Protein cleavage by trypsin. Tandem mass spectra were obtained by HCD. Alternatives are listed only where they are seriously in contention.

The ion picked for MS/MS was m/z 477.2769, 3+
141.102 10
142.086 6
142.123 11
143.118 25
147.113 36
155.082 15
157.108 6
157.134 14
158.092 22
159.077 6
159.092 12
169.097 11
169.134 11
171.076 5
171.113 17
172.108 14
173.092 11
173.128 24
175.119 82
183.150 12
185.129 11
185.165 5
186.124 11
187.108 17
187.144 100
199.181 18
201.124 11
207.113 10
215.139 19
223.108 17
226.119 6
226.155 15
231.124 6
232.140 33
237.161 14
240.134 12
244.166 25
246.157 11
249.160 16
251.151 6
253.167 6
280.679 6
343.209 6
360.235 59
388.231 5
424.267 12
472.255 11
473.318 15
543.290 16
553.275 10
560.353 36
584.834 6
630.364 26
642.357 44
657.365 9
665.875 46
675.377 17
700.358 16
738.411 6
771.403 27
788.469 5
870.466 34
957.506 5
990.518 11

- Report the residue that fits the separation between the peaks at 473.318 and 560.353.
  Spacing 87.035 -> serine (S), residue mass 87.032.

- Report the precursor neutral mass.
  The m/z less the proton mass (1.00728), all multiplied by 3, is 1428.809 Da.

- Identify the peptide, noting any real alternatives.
  VALRSDLDSLKGR
Reliability: very high

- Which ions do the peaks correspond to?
  m/z 175.12: y1
m/z 360.24: y3
m/z 665.88: y12²⁺
m/z 642.36: b6
m/z 560.35: y5
m/z 870.47: b8
m/z 232.14: y2
m/z 630.36: y11²⁺
m/z 143.12: a2
m/z 173.13: internal SL-CO
m/z 158.09: y1-NH3
m/z 171.11: b2
m/z 675.38: y6
m/z 473.32: y4
m/z 157.13: internal AL-CO
m/z 172.11: y3-NH3²⁺
m/z 237.16: y4²⁺
m/z 201.12: internal SL
m/z 472.26: internal LRSD
m/z 186.12: internal KG
m/z 990.52: y9
m/z 185.13: internal AL
m/z 657.37: y6-H2O
m/z 157.11: y1-H2O
m/z 343.21: y3-NH3
m/z 280.68: y5²⁺
m/z 738.41: b7-NH3
m/z 788.47: y7
m/z 957.51: b9